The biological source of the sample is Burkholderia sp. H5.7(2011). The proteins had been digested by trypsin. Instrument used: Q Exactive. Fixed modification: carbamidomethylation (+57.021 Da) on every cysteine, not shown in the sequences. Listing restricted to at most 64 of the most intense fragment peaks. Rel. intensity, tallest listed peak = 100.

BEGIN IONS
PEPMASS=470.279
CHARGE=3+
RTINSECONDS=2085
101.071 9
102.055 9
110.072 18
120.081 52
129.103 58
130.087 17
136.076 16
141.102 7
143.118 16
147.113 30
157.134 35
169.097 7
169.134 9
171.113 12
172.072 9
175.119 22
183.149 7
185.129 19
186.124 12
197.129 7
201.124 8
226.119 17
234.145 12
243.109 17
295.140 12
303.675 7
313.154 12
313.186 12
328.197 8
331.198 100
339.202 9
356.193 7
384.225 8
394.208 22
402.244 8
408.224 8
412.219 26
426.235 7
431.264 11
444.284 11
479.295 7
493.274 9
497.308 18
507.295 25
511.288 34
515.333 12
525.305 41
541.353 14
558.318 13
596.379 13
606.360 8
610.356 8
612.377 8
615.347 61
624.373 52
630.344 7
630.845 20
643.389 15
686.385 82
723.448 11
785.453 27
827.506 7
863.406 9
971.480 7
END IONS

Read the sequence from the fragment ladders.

Neutral precursor mass: 1407.815 Da, from m/z 470.279 at charge 3+.

y ions, from the C-terminus, starting at water plus a proton (19.018):
y1 147.113: +128.095 = K
y2 234.145: +87.032 = S
y3 331.198: +97.053 = P
y4 444.284: +113.086 = L/I
y6 615.347: +171.063 = a gap (could be G + N, in either order)
y7 686.385: +71.038 = A
y8 785.453: +99.068 = V
Going from the last y ion to the whole peptide (MH+): 623.37 = a gap of unknown composition

From the N-terminus, the b series, with one proton (1.007) as its origin:
b 339.202: +338.195 = a gap of unknown composition
b 426.235: +87.033 = S
b 525.305: +99.070 = V
b 624.373: +99.068 = V
b 723.448: +99.075 = V

These singly charged ions give only part of the sequence: <338.195>SVVVA<171.063>LPSK. L is written for L/I.

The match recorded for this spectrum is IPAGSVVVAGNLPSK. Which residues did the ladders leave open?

Gap 338.195 -> IPAG (338.195)
Gap 171.063 -> GN (171.064)
The whole peptide comes to 1407.809 Da, against 1407.815 measured.

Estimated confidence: secure
Identified fragments: 129.103 y1-H2O, 130.087 y1-NH3, 141.102 PA-CO internal, 143.118 VA-CO internal, 147.113 y1, 169.097 PA internal, 171.113 VA internal, 172.072 GN internal, 183.149 a2, 226.119 PAG internal, 234.145 y2, 243.109 AGN internal, 313.154 PAGS internal, 313.186 y3-H2O, 331.198 y3, 339.202 b4, 356.193 AGNL internal, 384.225 y8-H2O++, 408.224 b5-H2O, 412.219 NLPS internal, 426.235 b5, 444.284 y4, 497.308 a6, 507.295 b6-H2O, 511.288 PAGSVV internal, 525.305 b6, 596.379 a7, 606.360 b7-H2O, 615.347 y6, 624.373 b7, 686.385 y7, 723.448 b8, 785.453 y8